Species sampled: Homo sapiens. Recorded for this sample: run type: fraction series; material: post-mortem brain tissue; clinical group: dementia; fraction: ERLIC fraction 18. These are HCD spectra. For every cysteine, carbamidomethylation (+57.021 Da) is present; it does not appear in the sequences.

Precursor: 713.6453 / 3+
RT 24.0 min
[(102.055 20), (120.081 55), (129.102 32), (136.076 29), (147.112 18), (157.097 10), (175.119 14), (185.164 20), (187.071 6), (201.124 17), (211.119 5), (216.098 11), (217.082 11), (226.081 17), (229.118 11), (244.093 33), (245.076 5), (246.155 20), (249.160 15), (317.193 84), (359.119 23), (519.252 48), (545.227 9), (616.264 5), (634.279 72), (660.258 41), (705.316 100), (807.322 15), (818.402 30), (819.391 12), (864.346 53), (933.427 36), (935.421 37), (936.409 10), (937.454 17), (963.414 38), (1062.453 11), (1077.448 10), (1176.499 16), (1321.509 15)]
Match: GDRSEDFGVNEDLADSDARA
Certainty: very strong
Intensity explained: 86%
Protein match: Annexin A1 (ANXA1, P04083)
Protein positions: 186-205
Peak annotations: y2 246.155, y3 317.193, y5 519.252, y6 634.279, y7 705.316, y8 818.402, y9 933.427, y10 1062.453, y11 1176.499, b5 545.227, b6 660.258, b7 807.322, b8 864.346, b9 963.414, b10 1077.448, b12 1321.509, y6-H2O 616.264, a9 935.421, int. GV-CO 129.102, int. GV 157.097, int. AD 187.071, int. DL-CO 201.124, int. NE-CO 216.098, int. SE 217.082, int. NE-H2O 226.081, int. DL 229.118, int. NE 244.093, int. ED 245.076, int. NED 359.119, immonium E 102.055, immonium F 120.081